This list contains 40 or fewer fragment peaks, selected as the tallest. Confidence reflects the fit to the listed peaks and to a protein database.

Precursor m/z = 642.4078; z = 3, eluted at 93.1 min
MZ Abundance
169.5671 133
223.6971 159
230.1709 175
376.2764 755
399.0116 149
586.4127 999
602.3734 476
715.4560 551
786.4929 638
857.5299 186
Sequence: [TMT6plex]-LTSALAAQLQIPIK[TMT6plex] (confidence 90%)
Mods: a TMT 6/10/11-plex tag on the N-terminus and a TMT 6/10/11-plex tag on K14 | Molecular formula: C83[13C]8H159N19[15N]2O23 | Monoisotopic mass: 1924.2127 Da | Precursor error: -5.8 ppm | Cleavages seen: 6 of 13
Marked peaks: 586.4127 y3+, 376.2764 y1+, 786.4929 b6+, 715.4560 b5+, 602.3734 b4+, 857.5299 b7+, 230.1709 tag ion

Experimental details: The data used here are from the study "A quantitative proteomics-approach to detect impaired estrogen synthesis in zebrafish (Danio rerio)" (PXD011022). Material from Danio rerio was analysed. Conditions of this sample: material: testis; time: 21 days exposure. Protein digestion was performed with trypsin. Note that the instrument was Q Exactive.